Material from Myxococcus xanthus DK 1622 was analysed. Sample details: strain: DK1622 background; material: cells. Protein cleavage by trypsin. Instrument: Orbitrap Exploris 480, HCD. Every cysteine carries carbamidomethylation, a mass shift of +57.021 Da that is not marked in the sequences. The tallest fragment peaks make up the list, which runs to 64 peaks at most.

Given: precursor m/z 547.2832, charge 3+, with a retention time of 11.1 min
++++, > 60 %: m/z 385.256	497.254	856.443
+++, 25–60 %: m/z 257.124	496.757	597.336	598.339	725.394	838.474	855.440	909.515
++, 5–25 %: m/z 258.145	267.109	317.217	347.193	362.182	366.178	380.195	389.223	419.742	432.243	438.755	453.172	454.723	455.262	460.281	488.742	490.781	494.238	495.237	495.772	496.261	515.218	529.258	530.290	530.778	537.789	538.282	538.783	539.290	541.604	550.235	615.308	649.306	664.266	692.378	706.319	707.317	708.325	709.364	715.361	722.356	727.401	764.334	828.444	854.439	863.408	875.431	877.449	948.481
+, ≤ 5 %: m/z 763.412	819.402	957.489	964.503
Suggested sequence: ILREHQVDVACSGR
Confidence: 90%
Chemical formula: C67H114N24O22S
Calculated mass: 1638.8260 Da
Matched intensity: 10%
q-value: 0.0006
Source protein: histidine kinase (MXAN_0195, Q1DFU6)
Order not fixed by the main ion series: I1-Q6, A10-R14
Matched peaks: b8++ 496.261 | b6++ 389.223 | y5-NH3++ 267.109 | y7+ 764.334 | y5+ 550.235 | parent-NH3+++ 541.604 | y8+ 863.408 | y6+ 649.306 | b7++ 438.755
Further peaks fit a co-eluting peptide: VHEQPDPLR (2+), giving b3+ 366.178 | y3+ 385.256 | b4+ 494.238 | y5+ 597.336 | b6+ 706.319 | y6+ 725.394 | y7+ 854.439